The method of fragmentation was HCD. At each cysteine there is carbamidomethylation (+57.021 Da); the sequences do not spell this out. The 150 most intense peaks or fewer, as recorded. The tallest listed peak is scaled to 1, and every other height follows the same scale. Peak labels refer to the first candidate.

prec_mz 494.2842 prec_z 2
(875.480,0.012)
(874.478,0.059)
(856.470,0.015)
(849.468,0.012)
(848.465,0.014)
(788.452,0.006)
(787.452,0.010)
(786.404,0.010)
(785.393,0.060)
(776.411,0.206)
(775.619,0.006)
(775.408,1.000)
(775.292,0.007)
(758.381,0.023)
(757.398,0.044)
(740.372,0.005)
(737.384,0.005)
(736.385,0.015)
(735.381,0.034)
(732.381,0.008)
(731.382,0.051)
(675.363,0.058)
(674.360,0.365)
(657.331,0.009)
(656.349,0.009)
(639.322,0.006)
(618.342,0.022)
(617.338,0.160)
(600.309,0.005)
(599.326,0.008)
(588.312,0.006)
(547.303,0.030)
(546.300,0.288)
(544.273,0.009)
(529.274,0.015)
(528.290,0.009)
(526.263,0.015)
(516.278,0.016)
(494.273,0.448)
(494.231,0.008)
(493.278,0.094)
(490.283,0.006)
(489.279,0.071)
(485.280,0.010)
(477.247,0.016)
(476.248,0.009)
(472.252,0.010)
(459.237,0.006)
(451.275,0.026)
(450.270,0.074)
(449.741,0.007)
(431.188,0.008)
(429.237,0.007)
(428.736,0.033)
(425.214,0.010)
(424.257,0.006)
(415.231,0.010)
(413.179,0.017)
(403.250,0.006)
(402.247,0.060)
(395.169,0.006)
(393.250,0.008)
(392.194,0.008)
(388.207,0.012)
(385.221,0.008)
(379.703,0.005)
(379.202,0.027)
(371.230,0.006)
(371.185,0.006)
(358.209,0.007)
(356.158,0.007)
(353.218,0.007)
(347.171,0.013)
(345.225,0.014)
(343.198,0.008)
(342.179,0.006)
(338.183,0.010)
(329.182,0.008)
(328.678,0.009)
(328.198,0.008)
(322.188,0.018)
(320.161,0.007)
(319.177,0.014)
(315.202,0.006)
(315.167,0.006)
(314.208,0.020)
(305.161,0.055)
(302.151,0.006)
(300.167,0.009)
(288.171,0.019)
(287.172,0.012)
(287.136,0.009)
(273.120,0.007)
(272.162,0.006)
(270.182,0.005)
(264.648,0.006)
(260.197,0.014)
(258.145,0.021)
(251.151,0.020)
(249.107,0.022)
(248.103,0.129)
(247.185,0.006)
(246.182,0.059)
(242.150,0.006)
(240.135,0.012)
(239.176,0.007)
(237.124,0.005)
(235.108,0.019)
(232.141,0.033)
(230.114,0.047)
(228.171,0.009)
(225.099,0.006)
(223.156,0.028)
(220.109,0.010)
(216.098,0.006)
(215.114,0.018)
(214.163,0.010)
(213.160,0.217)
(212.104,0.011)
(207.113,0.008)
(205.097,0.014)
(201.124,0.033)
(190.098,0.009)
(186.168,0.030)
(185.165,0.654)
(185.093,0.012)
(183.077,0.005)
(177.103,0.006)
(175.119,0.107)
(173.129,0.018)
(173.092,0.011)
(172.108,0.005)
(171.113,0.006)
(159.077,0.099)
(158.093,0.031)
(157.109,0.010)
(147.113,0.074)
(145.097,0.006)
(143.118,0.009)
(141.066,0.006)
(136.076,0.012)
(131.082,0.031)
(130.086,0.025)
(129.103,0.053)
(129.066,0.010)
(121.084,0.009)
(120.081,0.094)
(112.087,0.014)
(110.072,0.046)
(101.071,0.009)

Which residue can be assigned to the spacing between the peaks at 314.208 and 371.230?
The interval measures 57.022 and matches glycine (G), residue mass 57.021.

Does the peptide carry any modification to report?
No, there is none to report.

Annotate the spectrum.
775.408 [y9]; 185.165 [a2]; 674.360 [y8]; 546.300 [y6]; 213.160 [b2]; 776.411 [y9 13C]; 617.338 [y7]; 175.119 [y1]; 159.077 [TG internal]; 489.279 [y5]; 402.247 [y4]; 874.478 [y10]; 675.363 [y8 13C]; 230.114 [TGA internal]; 757.398 [y9-H2O]; 428.736 [y10-H2O++]; 201.124 [VT internal]; 232.141 [y2]; 131.082 [TG-CO internal]; 158.093 [y1-NH3]; 547.303 [y6 13C]; 186.168 [a2 13C]; 379.202 [y9-H2O++]; 758.381 [y9-NH3]; 618.342 [y7 13C]; 258.145 [VTG internal]; 314.208 [b3]; 173.129 [VT-CO internal]; 215.114 [y2-NH3]; 529.274 [y6-NH3]; 856.470 [y10-H2O]; 345.225 [y3]; 112.087 [R-NH3 immonium]; 240.135 [VTG-H2O internal]; 388.207 [y9++]; 875.480 [y10 13C]; 212.104 [TGA-H2O internal]; 214.163 [b2 13C]; 129.066 [GA internal]; 485.280 [precursor-H2O++]; 472.252 [y5-NH3]; 157.109 [y1-H2O]; 657.331 [y8-NH3]; 287.136 [TGAG internal]; 528.290 [y6-H2O]; 300.167 [y7-H2O++]; 328.678 [y8-H2O++]; 656.349 [y8-H2O]; 101.071 [GA-CO internal]; 143.118 [GI-CO internal]; 599.326 [y7-H2O]; 328.198 [y3-NH3]; 385.221 [y4-NH3]; 329.182 [VTGA internal]; 353.218 [b4-H2O]; 429.237 [y10-H2O++ 13C]; 273.120 [GAGS internal]; 315.167 [GSGI internal]; 141.066 [TG-H2O internal]; 216.098 [AGS internal]; 403.250 [y4 13C]; 371.230 [b4]; 490.283 [y5 13C]; 171.113 [GI internal]; 264.648 [y6-H2O++]; 424.257 [b5-H2O]; 600.309 [y7-NH3]; 379.703 [y9-H2O++ 13C]

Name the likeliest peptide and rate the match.
LVTGAGSGIGR [99%]